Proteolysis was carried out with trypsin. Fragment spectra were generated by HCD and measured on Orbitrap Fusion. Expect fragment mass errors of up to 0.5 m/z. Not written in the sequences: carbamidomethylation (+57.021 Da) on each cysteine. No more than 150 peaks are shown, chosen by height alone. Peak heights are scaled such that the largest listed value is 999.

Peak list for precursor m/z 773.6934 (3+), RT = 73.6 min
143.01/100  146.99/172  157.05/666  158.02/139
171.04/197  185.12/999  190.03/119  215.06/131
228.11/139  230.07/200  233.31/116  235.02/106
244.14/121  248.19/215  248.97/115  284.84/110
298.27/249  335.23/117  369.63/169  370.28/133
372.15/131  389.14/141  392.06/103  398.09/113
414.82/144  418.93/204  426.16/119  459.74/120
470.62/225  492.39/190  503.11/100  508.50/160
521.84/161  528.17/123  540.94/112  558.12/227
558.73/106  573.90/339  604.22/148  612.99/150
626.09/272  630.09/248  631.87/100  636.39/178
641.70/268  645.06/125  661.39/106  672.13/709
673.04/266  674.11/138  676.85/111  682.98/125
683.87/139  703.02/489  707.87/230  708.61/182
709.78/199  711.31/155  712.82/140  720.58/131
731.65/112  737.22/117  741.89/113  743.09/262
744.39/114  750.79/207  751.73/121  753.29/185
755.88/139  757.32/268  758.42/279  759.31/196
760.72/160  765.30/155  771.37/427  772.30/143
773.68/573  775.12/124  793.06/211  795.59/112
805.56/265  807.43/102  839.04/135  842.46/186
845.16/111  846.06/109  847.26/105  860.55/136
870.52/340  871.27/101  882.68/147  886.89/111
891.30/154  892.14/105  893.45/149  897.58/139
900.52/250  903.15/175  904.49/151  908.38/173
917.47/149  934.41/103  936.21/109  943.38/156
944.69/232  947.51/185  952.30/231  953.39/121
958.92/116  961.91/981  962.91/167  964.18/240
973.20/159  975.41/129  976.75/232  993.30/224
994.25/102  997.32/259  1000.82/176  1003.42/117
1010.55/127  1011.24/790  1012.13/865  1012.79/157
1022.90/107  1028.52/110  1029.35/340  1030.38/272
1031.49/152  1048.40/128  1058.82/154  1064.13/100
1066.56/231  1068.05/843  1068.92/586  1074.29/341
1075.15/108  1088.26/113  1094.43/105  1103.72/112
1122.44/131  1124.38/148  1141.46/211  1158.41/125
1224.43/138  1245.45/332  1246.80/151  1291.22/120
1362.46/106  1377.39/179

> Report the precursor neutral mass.
The value is 2318.058 Da, the product of (m/z − 1.00728) and 3.

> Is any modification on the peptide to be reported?
No, none.

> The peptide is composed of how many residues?
Length: 19 residues.

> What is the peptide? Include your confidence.
ALIVCRDDMSEEEVYNFTK
Match probability: 0.99

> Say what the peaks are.
y1 146.99, a2 157.05, b2 185.12, y2 248.19, y5 672.13, y5 iso1 673.04, y6 771.37, y6 iso1 772.30, y7 900.52, b8 943.38, y15^2 961.91, y16^2 1011.24, y8 1029.35, y8 iso1 1030.38, y17^2 1068.05, b9 1074.29, b9 iso1 1075.15, y18^2 1124.38, y9 1158.41, y10 1245.45

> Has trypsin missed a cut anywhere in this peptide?
The enzyme failed to cut after R6, giving a count of 1.

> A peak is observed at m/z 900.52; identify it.
m/z 900.52 is y7: the last 7 residues (EVYNFTK), charge 1+.

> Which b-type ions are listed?
b2, b8 and b9.